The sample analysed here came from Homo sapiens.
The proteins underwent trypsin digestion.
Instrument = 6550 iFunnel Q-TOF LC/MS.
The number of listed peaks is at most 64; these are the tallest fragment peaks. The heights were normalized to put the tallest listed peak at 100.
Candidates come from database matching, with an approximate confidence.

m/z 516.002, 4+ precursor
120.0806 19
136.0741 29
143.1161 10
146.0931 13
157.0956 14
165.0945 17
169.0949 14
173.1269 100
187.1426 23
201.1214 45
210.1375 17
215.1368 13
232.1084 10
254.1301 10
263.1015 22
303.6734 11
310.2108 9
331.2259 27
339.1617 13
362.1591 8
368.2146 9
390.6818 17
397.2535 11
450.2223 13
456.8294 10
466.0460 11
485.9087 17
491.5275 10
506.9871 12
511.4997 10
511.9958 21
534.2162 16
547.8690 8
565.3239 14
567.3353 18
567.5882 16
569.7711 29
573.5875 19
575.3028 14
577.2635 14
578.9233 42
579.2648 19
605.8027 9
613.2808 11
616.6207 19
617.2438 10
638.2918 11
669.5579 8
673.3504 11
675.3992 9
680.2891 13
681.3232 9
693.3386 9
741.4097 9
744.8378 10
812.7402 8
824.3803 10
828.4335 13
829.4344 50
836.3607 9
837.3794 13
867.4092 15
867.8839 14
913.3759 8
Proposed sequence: unknown
Neutral mass: 2059.979 Da